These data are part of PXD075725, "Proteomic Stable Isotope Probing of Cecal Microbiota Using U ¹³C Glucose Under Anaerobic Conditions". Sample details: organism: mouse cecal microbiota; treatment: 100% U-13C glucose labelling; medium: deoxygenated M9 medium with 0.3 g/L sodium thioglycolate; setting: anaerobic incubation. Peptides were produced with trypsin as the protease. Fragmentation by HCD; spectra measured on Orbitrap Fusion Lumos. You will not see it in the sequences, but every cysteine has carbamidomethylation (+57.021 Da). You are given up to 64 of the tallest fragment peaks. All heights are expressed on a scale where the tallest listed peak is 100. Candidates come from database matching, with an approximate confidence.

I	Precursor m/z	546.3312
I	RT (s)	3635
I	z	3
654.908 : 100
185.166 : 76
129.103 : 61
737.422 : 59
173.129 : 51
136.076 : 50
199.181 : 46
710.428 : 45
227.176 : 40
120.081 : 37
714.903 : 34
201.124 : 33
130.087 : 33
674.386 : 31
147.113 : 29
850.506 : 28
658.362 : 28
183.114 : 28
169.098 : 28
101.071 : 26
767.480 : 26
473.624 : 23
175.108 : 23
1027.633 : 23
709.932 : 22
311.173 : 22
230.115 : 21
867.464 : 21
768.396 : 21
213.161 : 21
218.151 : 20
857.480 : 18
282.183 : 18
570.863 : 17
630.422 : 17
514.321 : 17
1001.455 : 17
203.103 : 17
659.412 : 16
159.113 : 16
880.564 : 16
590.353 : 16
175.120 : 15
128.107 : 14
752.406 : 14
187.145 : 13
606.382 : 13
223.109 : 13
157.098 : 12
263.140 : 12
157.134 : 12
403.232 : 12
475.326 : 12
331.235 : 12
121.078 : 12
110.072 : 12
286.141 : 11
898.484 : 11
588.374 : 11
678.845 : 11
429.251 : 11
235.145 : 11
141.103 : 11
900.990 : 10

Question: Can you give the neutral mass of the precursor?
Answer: Neutral mass = 3 × (m/z − 1.00728) = 1635.972 Da.

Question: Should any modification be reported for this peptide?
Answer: No modification to report.

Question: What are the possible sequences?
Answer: VTQPAIFLHSVILAK
Confidence: very strong

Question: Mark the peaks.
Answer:
101.071,Imm-Q
110.072,Imm-H
120.081,Imm-F
129.103,y(1)-H2O
130.087,y(1)-NH3
141.103,internal-PA-CO
147.113,y(1)
169.098,internal-PA
173.129,a(2)
183.114,b(2)-H2O
199.181,internal-IL-CO
201.124,b(2)
218.151,y(2)
227.176,internal-IL
230.115,internal-TQ
282.183,internal-PAI
311.173,b(3)-H2O
331.235,y(3)
429.251,internal-PAIF
514.321,y(9)²⁺
570.863,y(10)²⁺
606.382,y(11)²⁺
630.422,y(6)
654.908,y(12)²⁺
709.932,y(13)-H2O²⁺
710.428,b(13)²⁺
767.480,y(7)
880.564,y(8)
1027.633,y(9)
Another precursor seems to contribute: IVYSPIHGTGGMLIFDSLKK (4+), giving b(2) 213.161, y(4) 475.326, y(5) 590.353, y(6) 737.422, y(7) 850.506